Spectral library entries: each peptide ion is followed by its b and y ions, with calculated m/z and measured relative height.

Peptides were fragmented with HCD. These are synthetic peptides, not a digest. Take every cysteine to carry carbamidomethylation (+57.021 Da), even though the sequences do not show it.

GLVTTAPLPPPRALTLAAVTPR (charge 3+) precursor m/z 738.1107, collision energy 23
1021.610(2%) [y20^2]  972.075(14%) [y19^2]  921.552(11%) [y18^2]
871.028(18%) [y17^2]  871.022(18%) [b18^2]  835.509(100%) [y16^2]
835.504(100%) [b17^2]  828.494(1%) [y8]  799.985(1%) [b16^2]
786.983(1%) [y15^2]  753.451(2%) [b8]  730.441(15%) [y14^2]
727.446(1%) [y7]  692.919(1%) [b14^2]  681.914(1%) [y13^2]
636.377(1%) [b13^2]  614.362(1%) [y6]  543.314(12%) [b6]
472.277(2%) [b5]  471.293(1%) [y9^2]  373.219(1%) [y3]
371.229(2%) [b4]  272.166(1%) [y5^2]  270.181(3%) [b3]
175.119(1%) [y1]  171.113(1%) [b2]

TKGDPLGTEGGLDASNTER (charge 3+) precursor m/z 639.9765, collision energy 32
1148.518(5%) [y11]  1126.574(4%) [b12]  1019.475(32%) [y10]
1013.490(32%) [b11]  962.454(11%) [y9]  956.468(3%) [b10]
905.432(5%) [y8]  899.447(9%) [b9]  792.348(100%) [y7]
770.404(10%) [b8]  677.321(60%) [y6]  669.357(10%) [b7]
621.304(3%) [b13^2]  612.335(15%) [b6]  606.284(51%) [y5]
519.252(18%) [y4]  499.251(3%) [b5]  405.209(5%) [y3]
402.198(21%) [b4]  230.150(9%) [b2]  175.119(12%) [y1]

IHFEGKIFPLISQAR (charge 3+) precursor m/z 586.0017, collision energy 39
1044.620(12%) [y9]  931.536(27%) [y8]  825.462(5%) [b7]
791.443(10%) [b14^2]  784.468(100%) [y7]  712.378(9%) [b6]
687.415(34%) [y6]  584.283(8%) [b5]  574.331(51%) [y5]
527.261(8%) [b4]  461.247(41%) [y4]  398.219(22%) [b3]
392.737(7%) [y7^2]  374.215(4%) [y3]  251.150(55%) [b2]
246.156(4%) [y2]  175.119(50%) [y1]

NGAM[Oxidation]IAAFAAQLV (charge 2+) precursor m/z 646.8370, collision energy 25
1062.504(79%) [b11]  934.445(52%) [b10]  863.408(80%) [b9]
792.371(67%) [b8]  645.302(34%) [b7]  390.144(19%) [b4]
231.170(100%) [y2]  118.086(22%) [y1]

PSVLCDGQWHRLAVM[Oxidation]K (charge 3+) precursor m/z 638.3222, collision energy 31
1241.657(2%) [y10]  1056.577(6%) [y8]  908.453(100%) [y15^2]
883.927(6%) [b15^2]  870.498(8%) [y7]  864.937(66%) [y14^2]
857.382(6%) [b8]  815.403(90%) [y13^2]  810.409(12%) [b14^2]
760.875(16%) [b13^2]  758.861(76%) [y12^2]  733.439(7%) [y6]
725.356(6%) [b12^2]  678.846(22%) [y11^2]  672.302(7%) [b6]
668.814(13%) [b11^2]  621.332(39%) [y10^2]  577.338(4%) [y5]
557.275(2%) [b5]  528.792(5%) [y8^2]  464.254(2%) [y4]
435.753(2%) [y7^2]  397.245(6%) [b4]  393.217(6%) [y3]
294.148(23%) [y2]  284.160(40%) [b3]  185.092(52%) [b2]
147.113(13%) [y1]

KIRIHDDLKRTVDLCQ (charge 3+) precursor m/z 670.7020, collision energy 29
1019.530(2%) [y8]  941.502(8%) [y15^2]  932.515(24%) [b15^2]
891.435(3%) [y7]  878.484(25%) [b7]  852.499(67%) [b14^2]
795.957(100%) [b13^2]  763.457(15%) [b6]  738.444(10%) [b12^2]
648.430(3%) [b5]  638.386(3%) [b10^2]  624.324(6%) [y10^2]
566.811(12%) [y9^2]  496.288(4%) [b8^2]  439.746(12%) [b7^2]
420.191(3%) [y3]  398.287(3%) [b3]  382.232(4%) [b6^2]
324.719(5%) [b5^2]  307.107(37%) [y2]  242.186(2%) [b2]
147.076(69%) [y1]

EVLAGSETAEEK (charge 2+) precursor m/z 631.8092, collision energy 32
1133.568(1%) [y11]  1034.500(47%) [y10]  921.416(81%) [y9]
850.379(100%) [y8]  793.357(16%) [y7]  706.325(9%) [y6]
577.283(13%) [y5]  517.754(5%) [y10^2]  476.235(8%) [y4]
470.261(1%) [b5]  461.212(2%) [y9^2]  413.239(3%) [b4]
405.198(5%) [y3]  397.182(1%) [y7^2]  342.202(14%) [b3]
276.155(7%) [y2]  229.118(50%) [b2]  147.113(2%) [y1]

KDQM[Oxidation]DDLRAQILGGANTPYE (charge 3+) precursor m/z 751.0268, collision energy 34
922.452(16%) [b17^2]  871.928(40%) [b16^2]  814.907(33%) [b15^2]
779.388(28%) [b14^2]  750.877(47%) [b13^2]  749.277(15%) [b6]
722.367(28%) [b12^2]  665.825(35%) [b11^2]  609.283(36%) [b10^2]
509.224(10%) [y4]  408.177(100%) [y3]  372.188(5%) [b3]
311.124(63%) [y2]  244.129(9%) [b2]  148.060(60%) [y1]